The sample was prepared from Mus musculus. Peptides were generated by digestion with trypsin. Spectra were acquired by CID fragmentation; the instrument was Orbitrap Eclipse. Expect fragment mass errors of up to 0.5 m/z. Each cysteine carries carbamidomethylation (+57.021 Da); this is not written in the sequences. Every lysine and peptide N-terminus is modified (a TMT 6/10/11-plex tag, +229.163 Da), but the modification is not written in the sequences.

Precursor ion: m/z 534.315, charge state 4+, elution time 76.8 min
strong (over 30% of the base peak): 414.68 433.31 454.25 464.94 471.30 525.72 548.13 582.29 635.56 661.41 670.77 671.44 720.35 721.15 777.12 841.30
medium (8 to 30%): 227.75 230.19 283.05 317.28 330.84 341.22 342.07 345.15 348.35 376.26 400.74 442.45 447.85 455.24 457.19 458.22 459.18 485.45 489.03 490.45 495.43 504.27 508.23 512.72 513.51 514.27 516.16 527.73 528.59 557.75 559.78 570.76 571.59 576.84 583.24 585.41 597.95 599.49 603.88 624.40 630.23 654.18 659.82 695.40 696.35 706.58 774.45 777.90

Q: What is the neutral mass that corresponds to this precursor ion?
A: Mass (neutral) 2133.231 Da, computed as (m/z − 1.00728) × 4.

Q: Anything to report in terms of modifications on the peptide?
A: Nope.

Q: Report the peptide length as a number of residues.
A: Residues: 15.

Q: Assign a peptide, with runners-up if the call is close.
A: LDIKPDEAVLQHAAR
ID confidence: high

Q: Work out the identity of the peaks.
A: y3 = 317.28 | y4 = 454.25 | y4(2+) = 227.75 | y5 = 582.29 | y6 = 695.40 | y6(2+) = 348.35 | y8(2+) = 433.31 | y11(2+) = 603.88 | b2 = 458.22 | b4(2+) = 464.94 | b7(2+) = 635.56 | b8(2+) = 670.77 | b9(2+) = 720.35 | b10(2+) = 777.12 | b11(2+) = 841.30 | y4 13C = 455.24 | b2 13C = 459.18 | y5 13C = 583.24 | y6 13C = 696.35

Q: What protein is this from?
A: Apical junction component 1 homolog (Ajm1, A2AJA9), residues 188 to 202.

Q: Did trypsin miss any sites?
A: No missed sites.